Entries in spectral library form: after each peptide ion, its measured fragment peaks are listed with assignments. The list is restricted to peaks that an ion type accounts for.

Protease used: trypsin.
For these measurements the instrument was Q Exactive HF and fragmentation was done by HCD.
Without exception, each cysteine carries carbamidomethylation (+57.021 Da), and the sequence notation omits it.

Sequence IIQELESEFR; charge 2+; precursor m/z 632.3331
[101.07,158] [Q immonium]
[120.08,108] [F immonium]
[175.12,146] [y1+]
[199.18,999] [a2+]
[227.18,270] [b2+]
[242.15,90] [internal-IQ]
[243.13,50] [internal-EL]
[258.11,85] [internal-QE]
[322.19,210] [y2+]
[355.23,99] [b3+]
[371.19,102] [internal-IQE]
[451.23,29] [y3+]
[484.28,62] [b4+]
[510.24,359] [y8-H2O++]
[538.26,239] [y4+]
[649.29,28] [y5-H2O+]
[667.30,322] [y5+]
[780.39,328] [y6+]
[909.43,398] [y7+]
[1019.48,97] [y8-H2O+]
[1020.47,169] [y8-NH3+]
[1037.49,596] [y8+]
[1150.56,51] [y9+]
Match probability: 0.99

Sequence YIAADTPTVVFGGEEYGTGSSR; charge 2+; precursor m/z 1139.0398
[136.08,243] [Y immonium]
[175.12,53] [y1+]
[199.11,54] [internal-TP]
[249.16,571] [a2+]
[258.11,56] [internal-AAD]
[277.15,437] [b2+]
[280.17,110] [internal-PTV-H2O]
[298.18,139] [internal-PTV]
[348.19,222] [b3+]
[359.15,149] [internal-AADT]
[397.24,117] [internal-PTVV]
[406.20,110] [y4+]
[564.27,255] [y6+]
[607.31,63] [a6+]
[617.29,182] [b6-H2O+]
[635.30,110] [b6+]
[727.34,170] [y7+]
[821.89,179] [y16++]
[856.37,62] [y8+]
[914.46,95] [b9-H2O+]
[1042.44,165] [y10+]
[1099.46,525] [y11+]
[1246.54,765] [y12+]
[1345.60,523] [y13+]
[1642.77,999] [y16+]
Match probability: 0.99

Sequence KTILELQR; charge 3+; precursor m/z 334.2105
[102.06,582] [E immonium]
[175.12,708] [y1+]
[286.15,590] [y2-NH3+]
[303.18,999] [y2+]
[325.22,217] [b3-H2O+]
[343.23,556] [b3+]
[416.26,879] [y3+]
[438.31,112] [b4-H2O+]
[456.32,363] [b4+]
[527.29,637] [y4-H2O+]
[545.30,517] [y4+]
Match probability: 0.99